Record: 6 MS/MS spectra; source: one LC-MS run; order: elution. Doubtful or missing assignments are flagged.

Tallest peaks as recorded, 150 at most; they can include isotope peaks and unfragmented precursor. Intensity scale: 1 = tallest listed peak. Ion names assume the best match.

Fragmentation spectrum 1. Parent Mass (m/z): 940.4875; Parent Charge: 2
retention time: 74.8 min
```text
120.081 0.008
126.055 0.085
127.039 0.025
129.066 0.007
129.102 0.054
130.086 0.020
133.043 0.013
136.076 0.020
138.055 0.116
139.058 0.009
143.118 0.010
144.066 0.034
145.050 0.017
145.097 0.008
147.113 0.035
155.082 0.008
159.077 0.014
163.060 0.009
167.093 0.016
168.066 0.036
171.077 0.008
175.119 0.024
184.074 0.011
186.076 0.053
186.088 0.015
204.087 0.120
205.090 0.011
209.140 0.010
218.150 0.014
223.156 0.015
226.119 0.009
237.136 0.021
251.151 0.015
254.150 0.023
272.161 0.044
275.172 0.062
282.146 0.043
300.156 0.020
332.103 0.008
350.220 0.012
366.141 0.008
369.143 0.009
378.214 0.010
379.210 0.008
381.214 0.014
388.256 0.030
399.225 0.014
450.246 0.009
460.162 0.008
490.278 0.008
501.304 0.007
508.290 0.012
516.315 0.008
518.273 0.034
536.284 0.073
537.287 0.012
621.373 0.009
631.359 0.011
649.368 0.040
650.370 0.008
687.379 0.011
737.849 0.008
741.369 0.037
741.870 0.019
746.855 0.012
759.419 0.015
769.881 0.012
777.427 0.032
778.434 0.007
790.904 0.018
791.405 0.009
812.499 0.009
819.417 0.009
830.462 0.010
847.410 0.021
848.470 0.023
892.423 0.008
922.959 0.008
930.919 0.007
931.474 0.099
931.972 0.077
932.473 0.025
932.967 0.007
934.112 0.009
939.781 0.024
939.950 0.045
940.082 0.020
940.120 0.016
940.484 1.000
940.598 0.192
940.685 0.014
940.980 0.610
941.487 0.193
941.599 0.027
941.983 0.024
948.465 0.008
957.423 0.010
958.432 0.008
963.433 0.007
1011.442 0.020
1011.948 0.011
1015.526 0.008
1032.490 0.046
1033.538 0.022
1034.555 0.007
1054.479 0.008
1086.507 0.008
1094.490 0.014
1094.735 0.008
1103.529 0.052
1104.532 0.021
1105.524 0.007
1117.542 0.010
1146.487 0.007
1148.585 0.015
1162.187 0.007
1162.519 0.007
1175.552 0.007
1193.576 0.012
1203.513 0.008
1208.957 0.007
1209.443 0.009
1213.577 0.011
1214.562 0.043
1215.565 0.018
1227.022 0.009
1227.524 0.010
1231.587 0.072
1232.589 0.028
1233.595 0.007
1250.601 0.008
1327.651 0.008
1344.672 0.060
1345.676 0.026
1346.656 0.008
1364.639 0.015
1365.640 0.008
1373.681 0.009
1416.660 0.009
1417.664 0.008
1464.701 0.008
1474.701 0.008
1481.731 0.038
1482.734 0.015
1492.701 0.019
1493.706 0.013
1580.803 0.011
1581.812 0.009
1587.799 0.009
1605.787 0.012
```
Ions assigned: 147.113 y_1, 218.150 y_2, 275.172 y_3, 388.256 y_4, 516.315 y_5, 687.379 y_7, 847.410 y_8, 1032.490 y_10, 1103.529 y_11, 1231.587 y_12, 1344.672 y_13, 1481.731 y_14, 741.369 y_14^2, 1580.803 y_15, 790.904 y_15^2, 300.156 b_2, 399.225 b_3, 536.284 b_4, 649.368 b_5, 777.427 b_6, 848.470 b_7, 1033.538 b_9, 1193.576 b_10, 1250.601 b_11, 1364.639 b_12, 1492.701 b_13, 746.855 b_13^2, 1605.787 b_14, 129.102 y_1-H2O, 130.086 y_1-NH3, 1086.507 y_11-NH3, 1214.562 y_12-NH3, 1327.651 y_13-NH3, 1464.701 y_14-NH3, 282.146 b_2-H2O, 381.214 b_3-H2O, 518.273 b_4-H2O, 631.359 b_5-H2O, 759.419 b_6-H2O, 1015.526 b_9-H2O, 1474.701 b_13-H2O, 737.849 b_13-H2O^2, 159.077 a_1, 272.161 a_2, 508.290 a_4, 621.373 a_5, 931.474 p-H2O^2, 940.484 p^2, 129.066 AG internal, 186.088 GQ internal, 209.140 VH-CO internal, 223.156 HL-CO internal, 237.136 VH internal, 251.151 HL internal, 332.103 C(cam)GN internal, 350.220 IVH internal, 379.210 HLQ internal, 450.246 HLQA internal, 460.162 QC(cam)GN internal, 133.043 imm. C(cam), 537.287 b_4+i, 650.370 b_5+i, 741.870 y_14^2+i, 778.434 b_6+i, 791.405 y_15^2+i, 931.972 p-H2O^2+i, 932.473 p-H2O^2+2i, 932.967 p-H2O^2+3i, 940.980 p^2+i, 941.487 p^2+2i, 941.983 p^2+3i, 1104.532 y_11+i, 1215.565 y_12-NH3+i, 1232.589 y_12+i, 1233.595 y_12+2i, 1345.676 y_13+i, 1365.640 b_12+i, 1482.734 y_14+i, 1493.706 b_13+i, 1581.812 y_15+i
Proposed peptides:
1. E(cam)IVHLQAGQC(cam)GNQIGAK, 25%
2. (cam)-EIVHLQAGQC(cam)GNQIGAK, 10%
3. (cam)-EIVHIQAGQC(cam)GNQIGAK, 5%

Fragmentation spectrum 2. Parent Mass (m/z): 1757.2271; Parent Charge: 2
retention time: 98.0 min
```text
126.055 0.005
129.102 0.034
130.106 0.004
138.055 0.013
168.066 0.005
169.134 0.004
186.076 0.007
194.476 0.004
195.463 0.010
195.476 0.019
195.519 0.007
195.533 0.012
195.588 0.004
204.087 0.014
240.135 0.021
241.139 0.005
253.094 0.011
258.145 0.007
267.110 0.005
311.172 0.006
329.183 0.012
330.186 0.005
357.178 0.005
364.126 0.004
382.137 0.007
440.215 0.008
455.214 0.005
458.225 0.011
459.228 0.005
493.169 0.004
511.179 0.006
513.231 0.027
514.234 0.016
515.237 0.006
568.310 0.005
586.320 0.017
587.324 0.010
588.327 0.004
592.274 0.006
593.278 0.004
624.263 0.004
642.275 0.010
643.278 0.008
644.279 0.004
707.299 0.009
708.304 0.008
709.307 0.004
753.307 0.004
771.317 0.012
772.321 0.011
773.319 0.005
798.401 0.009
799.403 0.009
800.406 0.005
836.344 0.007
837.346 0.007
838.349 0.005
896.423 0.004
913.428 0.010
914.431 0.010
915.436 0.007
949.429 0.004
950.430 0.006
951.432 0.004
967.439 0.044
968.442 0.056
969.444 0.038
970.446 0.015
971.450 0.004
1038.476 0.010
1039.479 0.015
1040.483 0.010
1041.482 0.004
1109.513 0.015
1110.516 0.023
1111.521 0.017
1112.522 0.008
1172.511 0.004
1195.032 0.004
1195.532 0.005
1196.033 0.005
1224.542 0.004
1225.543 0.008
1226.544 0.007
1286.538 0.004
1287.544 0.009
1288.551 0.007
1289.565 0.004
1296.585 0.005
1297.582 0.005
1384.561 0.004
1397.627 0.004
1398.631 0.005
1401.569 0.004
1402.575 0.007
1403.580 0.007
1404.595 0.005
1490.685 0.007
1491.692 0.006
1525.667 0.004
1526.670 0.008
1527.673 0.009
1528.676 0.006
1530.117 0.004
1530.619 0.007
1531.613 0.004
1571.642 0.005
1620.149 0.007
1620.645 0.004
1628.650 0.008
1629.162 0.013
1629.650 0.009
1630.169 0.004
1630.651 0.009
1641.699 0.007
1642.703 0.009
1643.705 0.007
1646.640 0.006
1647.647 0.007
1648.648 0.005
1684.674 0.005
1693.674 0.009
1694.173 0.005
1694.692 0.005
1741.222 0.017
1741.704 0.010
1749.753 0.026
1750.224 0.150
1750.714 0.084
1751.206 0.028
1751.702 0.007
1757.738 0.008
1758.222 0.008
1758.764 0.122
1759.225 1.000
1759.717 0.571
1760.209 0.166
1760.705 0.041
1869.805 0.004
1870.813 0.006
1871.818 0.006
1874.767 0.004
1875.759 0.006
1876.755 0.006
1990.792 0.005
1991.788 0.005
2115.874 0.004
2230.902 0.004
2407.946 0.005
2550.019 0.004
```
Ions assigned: -
Proposed peptides: unknown

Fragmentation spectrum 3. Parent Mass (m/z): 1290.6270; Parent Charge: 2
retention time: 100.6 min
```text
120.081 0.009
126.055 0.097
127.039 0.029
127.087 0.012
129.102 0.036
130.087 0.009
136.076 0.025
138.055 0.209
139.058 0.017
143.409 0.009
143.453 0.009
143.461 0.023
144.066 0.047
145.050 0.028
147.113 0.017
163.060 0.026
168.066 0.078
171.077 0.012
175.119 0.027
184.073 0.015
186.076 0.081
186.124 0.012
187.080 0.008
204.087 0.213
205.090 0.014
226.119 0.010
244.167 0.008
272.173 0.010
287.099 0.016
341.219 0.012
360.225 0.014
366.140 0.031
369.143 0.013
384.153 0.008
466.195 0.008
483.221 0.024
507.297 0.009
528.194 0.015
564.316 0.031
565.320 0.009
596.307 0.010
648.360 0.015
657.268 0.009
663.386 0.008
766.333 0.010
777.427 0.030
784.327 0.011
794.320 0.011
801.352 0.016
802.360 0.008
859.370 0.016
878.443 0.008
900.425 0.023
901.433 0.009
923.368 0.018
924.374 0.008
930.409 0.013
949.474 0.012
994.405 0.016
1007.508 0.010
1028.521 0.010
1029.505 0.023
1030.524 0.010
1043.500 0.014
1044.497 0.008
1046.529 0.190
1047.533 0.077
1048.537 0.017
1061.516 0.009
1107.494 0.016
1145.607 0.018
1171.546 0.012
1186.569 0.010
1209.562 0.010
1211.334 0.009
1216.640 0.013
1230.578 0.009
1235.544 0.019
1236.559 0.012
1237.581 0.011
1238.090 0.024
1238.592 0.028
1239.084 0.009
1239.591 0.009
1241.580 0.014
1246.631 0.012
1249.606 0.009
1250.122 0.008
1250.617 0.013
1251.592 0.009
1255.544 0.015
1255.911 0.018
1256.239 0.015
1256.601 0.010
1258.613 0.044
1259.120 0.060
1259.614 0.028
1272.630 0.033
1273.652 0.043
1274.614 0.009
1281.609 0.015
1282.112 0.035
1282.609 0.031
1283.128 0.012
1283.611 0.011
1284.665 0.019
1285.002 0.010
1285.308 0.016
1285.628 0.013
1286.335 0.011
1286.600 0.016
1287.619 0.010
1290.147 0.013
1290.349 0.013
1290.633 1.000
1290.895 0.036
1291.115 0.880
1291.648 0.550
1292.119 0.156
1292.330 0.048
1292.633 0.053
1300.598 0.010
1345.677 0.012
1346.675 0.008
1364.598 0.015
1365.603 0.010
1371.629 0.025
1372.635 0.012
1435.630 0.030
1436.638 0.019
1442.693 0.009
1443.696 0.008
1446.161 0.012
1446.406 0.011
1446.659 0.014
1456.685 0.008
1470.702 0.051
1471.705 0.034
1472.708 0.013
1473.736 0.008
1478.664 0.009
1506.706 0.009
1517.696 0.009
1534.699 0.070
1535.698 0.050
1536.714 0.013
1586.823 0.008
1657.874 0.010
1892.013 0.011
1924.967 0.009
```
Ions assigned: 147.113 y_1, 360.225 y_3, 507.297 y_4, 564.316 y_5, 663.386 y_6, 777.427 y_7, 949.474 y_9, 1046.529 y_10, 1145.607 y_11, 1216.640 y_12, 1345.677 y_13, 1473.736 y_14, 1586.823 y_15, 1657.874 y_16, 657.268 b_5, 794.320 b_6, 923.368 b_7, 994.405 b_8, 1107.494 b_9, 1235.544 b_10, 1364.598 b_11, 1435.630 b_12, 1534.699 b_13, 129.102 y_1-H2O, 130.087 y_1-NH3, 1028.521 y_10-H2O, 1029.505 y_10-NH3, 226.119 b_2-H2O, 859.370 b_7-CH4SO, 930.409 b_8-CH4SO, 1043.500 b_9-CH4SO, 1171.546 b_10-CH4SO, 1300.598 b_11-CH4SO, 1371.629 b_12-CH4SO, 1470.702 b_13-CH4SO, 766.333 a_6, 1506.706 a_13, 1258.613 p-CH4SO^2, 1281.609 p-H2O^2, 1282.112 p-NH3^2, 287.099 GDN internal, 384.153 PGDN internal, 483.221 PGDNV internal, 120.081 imm. F, 565.320 y_5+i, 924.374 b_7+i, 1044.497 b_9-CH4SO+i, 1047.533 y_10+i, 1048.537 y_10+2i, 1259.120 p-CH4SO^2+i, 1259.614 p-CH4SO^2+2i, 1282.609 p-NH3^2+i, 1346.675 y_13+i, 1365.603 b_11+i, 1372.635 b_12-CH4SO+i, 1436.638 b_12+i, 1471.705 b_13-CH4SO+i, 1472.708 b_13-CH4SO+2i, 1535.698 b_13+i, 1536.714 b_13+2i
Proposed peptides:
1. (cam)-SVEM(ox)HHEALQEAVPGDNVGFNVK, 35%
2. SVEM(ox)H(cam)HEALQEAVPGDNVGFNVK, 20%

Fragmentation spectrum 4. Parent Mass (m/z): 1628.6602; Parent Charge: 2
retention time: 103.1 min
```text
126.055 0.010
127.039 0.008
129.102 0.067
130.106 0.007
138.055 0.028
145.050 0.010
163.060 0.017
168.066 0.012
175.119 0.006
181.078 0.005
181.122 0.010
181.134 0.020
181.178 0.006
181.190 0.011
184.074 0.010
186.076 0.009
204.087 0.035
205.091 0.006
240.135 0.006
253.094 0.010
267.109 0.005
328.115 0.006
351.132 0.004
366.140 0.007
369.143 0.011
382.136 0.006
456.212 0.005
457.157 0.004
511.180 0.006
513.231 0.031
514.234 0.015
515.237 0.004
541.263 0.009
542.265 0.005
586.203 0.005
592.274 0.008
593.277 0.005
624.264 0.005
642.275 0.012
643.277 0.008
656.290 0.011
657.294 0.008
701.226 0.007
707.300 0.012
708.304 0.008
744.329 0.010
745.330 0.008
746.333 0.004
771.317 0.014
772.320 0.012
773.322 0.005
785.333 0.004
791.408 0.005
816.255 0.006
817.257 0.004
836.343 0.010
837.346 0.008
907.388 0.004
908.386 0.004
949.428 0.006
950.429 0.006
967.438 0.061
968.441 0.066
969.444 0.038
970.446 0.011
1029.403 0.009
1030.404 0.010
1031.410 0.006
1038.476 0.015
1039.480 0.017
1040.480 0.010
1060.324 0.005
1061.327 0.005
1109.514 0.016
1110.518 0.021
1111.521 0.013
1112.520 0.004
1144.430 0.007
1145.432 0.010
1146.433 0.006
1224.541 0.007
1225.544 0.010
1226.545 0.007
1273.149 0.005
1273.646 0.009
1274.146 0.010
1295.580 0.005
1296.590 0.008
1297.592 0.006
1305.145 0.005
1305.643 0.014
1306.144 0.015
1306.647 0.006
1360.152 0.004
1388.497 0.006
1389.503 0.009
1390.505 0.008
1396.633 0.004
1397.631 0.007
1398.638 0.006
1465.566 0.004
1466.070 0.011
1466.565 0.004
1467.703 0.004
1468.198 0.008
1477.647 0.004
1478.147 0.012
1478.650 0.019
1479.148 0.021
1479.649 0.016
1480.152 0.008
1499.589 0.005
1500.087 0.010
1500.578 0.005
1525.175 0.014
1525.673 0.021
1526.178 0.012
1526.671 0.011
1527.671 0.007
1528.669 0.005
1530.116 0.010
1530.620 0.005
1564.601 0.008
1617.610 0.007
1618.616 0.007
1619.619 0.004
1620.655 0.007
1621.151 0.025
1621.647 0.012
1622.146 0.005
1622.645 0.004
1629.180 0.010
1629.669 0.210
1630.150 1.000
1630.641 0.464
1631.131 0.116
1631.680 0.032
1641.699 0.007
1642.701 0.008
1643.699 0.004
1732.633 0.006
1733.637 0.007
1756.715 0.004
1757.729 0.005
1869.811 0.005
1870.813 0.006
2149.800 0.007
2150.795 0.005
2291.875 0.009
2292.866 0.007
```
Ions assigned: -
Proposed peptides: no confident match

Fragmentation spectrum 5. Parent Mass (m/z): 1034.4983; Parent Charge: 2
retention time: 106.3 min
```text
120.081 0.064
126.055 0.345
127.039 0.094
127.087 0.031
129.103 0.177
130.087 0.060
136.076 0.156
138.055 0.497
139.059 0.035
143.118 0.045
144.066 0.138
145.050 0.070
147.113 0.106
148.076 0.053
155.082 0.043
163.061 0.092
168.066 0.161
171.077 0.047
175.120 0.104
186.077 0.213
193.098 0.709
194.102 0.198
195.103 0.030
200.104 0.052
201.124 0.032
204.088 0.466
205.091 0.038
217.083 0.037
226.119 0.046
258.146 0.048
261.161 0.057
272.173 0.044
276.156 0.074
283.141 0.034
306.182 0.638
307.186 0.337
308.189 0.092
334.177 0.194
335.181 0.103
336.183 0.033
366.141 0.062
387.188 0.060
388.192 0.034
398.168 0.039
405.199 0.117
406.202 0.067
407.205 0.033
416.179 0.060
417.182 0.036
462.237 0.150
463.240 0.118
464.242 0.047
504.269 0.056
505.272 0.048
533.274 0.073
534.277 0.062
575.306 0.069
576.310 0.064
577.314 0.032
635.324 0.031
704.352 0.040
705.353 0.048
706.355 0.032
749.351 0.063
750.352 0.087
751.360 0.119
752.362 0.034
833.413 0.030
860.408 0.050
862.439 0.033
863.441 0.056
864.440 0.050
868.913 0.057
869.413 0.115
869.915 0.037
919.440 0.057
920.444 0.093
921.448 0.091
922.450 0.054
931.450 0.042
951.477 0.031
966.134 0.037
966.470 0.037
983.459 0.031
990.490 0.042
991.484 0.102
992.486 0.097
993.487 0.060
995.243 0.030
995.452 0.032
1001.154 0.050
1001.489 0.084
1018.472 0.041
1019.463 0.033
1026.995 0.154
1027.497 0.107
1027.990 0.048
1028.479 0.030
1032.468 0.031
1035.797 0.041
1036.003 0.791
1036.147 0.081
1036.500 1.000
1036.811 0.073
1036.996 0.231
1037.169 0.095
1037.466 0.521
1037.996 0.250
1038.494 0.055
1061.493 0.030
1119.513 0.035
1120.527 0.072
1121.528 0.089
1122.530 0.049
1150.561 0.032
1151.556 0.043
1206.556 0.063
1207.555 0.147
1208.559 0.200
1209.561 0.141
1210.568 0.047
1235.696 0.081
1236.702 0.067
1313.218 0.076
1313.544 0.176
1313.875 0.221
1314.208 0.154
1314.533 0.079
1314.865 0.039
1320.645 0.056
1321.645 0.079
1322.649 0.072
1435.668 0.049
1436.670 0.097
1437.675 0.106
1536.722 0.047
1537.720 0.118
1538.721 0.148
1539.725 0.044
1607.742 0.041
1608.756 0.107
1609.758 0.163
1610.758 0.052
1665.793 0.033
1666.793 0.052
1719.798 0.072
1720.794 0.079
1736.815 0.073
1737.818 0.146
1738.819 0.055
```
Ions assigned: 147.113 y_1, 276.156 y_2, 405.199 y_3, 504.269 y_4, 575.306 y_5, 704.352 y_6, 919.440 y_8, 1119.513 y_10, 1206.556 y_11, 334.177 b_2, 462.237 b_3, 533.274 b_4, 749.351 b_6, 862.439 b_7, 129.103 y_1-H2O, 130.087 y_1-NH3, 258.146 y_2-H2O, 387.188 y_3-H2O, 931.450 b_8-H2O, 1061.493 b_9-NH3, 193.098 a_1, 306.182 a_2, 416.179 QATD internal, 136.076 imm. Y, 194.102 a_1+i, 195.103 a_1+2i, 388.192 y_3-H2O+i, 406.202 y_3+i, 407.205 y_3+2i, 417.182 QATD internal+i
Proposed peptides:
1. (cam)-YIQATDLSEASQEAVEEK, 75%

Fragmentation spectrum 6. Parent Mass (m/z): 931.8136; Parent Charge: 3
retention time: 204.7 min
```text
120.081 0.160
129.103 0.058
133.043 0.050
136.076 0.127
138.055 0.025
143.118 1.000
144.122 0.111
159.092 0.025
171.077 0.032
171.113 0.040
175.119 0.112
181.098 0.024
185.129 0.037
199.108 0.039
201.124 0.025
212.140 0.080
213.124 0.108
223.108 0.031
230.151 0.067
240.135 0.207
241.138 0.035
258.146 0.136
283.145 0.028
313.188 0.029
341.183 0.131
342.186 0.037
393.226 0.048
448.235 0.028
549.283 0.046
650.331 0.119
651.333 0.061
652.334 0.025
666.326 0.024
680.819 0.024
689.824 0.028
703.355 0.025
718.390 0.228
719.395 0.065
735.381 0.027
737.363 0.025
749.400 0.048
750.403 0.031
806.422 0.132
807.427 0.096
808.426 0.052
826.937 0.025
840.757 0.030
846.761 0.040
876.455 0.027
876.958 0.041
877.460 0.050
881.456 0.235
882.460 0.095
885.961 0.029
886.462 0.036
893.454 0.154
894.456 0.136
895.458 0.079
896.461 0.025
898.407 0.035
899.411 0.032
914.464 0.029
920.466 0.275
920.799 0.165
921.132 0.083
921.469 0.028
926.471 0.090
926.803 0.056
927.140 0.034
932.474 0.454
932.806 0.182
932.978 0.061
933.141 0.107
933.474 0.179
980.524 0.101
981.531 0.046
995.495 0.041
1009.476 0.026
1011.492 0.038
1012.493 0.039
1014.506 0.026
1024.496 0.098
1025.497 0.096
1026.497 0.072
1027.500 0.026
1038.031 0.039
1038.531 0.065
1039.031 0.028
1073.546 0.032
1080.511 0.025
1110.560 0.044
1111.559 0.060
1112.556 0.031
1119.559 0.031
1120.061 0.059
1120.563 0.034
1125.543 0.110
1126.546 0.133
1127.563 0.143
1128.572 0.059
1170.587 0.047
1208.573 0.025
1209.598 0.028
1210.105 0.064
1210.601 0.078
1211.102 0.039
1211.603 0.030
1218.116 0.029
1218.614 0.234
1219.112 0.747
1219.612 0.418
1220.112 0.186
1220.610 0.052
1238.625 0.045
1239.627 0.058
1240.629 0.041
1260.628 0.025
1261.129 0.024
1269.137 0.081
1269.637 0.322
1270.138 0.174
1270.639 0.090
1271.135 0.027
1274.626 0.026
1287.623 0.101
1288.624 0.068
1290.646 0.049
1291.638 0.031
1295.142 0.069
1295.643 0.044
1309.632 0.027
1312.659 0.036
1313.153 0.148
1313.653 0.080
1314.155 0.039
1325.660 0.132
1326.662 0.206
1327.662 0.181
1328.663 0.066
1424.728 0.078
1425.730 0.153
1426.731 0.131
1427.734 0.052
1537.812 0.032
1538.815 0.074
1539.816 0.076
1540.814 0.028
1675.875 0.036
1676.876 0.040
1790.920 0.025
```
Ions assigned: 175.119 y_1, 448.235 y_3, 549.283 y_4, 650.331 y_5, 749.400 y_6, 806.422 y_7, 893.454 y_8, 1024.496 y_9, 1125.543 y_10, 1238.625 y_11, 1325.660 y_12, 1424.728 y_13, 1537.812 y_14, 1218.116 y_22^2, 171.113 b_1, 258.146 b_2, 885.961 y_16-H2O^2, 1209.598 y_22-NH3^2, 240.135 b_2-H2O, 341.183 b_3-H2O, 876.455 b_16-H2O^2, 143.118 a_1, 230.151 a_2, 133.043 imm. C(cam), 136.076 imm. Y, 144.122 a_1+i, 241.138 b_2-H2O+i, 342.186 b_3-H2O+i, 651.333 y_5+i, 652.334 y_5+2i, 750.403 y_6+i, 807.427 y_7+i, 808.426 y_7+2i, 876.958 b_16-H2O^2+i, 877.460 b_16-H2O^2+2i, 886.462 y_16-H2O^2+i, 894.456 y_8+i, 895.458 y_8+2i, 896.461 y_8+3i, 1025.497 y_9+i, 1026.497 y_9+2i, 1027.500 y_9+3i, 1126.546 y_10+i, 1210.105 y_22-NH3^2+i, 1210.601 y_22-NH3^2+2i, 1211.102 y_22-NH3^2+3i, 1239.627 y_11+i, 1240.629 y_11+2i, 1326.662 y_12+i, 1327.662 y_12+2i, 1328.663 y_12+3i
Proposed peptides:
1. (cam)-LSTPTYGDLNHLVSLTMSGVTTC(cam)LR, 90%

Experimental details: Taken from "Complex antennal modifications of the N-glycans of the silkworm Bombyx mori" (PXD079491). Sample species: Bombyx mori. Sample conditions: extract: HILIC glycopeptide enrichment, trypsin in-solution digest. Cleaved with trypsin. MS instrument: Q Exactive HF | fragmentation: HCD.